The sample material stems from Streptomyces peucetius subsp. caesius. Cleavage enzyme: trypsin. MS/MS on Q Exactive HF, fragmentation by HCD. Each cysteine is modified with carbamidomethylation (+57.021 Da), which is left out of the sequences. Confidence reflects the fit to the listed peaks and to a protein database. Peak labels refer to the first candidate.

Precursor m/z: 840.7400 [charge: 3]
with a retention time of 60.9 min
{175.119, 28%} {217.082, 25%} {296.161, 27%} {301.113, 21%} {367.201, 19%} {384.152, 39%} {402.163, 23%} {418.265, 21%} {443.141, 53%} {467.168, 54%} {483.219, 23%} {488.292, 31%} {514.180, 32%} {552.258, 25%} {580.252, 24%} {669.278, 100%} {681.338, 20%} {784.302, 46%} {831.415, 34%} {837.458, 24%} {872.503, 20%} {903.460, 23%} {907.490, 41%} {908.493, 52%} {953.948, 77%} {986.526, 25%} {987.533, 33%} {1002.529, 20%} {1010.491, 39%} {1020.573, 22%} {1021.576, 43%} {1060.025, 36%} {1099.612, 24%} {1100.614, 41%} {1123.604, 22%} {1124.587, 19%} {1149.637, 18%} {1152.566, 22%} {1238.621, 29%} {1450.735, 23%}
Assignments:
| m/z | ion |
|---|---|
| 175.119 | y1+ |
| 217.082 | b2+ |
| 301.113 | internal DGGA |
| 384.152 | b5-H2O+ |
| 402.163 | b5+ |
| 483.219 | b6-H2O+ |
| 669.278 | y5+ |
| 784.302 | y6+ |
| 953.948 | y15++ |
| 1010.491 | y16++ |
| 1060.025 | y17++ |
| 1152.566 | y20++ |
Call: TDGGAVLPWLVIRQDDN[Deamidated]GNCYR, 90%
PTMs: deamidation on N17
Error: +4.7 ppm
Explained intensity: 37%
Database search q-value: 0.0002
Precursor neutral mass: 2519.198 Da
Order not fixed by the main ion series: T1-D2, G3-A5, P8-D16, G18-Y21